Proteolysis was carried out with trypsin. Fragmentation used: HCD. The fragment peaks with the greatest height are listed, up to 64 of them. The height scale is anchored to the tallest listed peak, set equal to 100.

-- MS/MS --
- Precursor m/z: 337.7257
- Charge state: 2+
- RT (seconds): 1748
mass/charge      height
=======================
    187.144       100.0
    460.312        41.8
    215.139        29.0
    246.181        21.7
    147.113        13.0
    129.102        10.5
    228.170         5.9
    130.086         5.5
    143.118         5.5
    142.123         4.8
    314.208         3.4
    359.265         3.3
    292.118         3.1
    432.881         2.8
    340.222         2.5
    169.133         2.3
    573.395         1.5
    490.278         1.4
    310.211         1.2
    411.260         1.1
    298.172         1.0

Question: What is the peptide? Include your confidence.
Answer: TITLVK
Confidence in the match: 90%
Also possible: TLTIVK (5%)
The sequence fits with Ile and with Leu.

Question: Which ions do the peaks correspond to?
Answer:
129.102 y1-H2O
130.086 y1-NH3
147.113 y1
187.144 a2
215.139 b2
228.170 y2-H2O
246.181 y2
314.208 internal TLV
359.265 y3
411.260 b4-H2O
460.312 y4
573.395 y5

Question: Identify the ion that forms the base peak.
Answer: m/z 187.144 = a2; the first 2 residues (TI), charge 1+, minus CO.

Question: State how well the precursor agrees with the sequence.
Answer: Calc. m/z 337.7260, error -0.9 ppm.

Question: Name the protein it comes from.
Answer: Host cell factor 1 (HCFC1, P51610), residues 660 to 665 (not unique: other genes encoding it, 2).

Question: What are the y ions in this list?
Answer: y1, y2, y3, y4 and y5.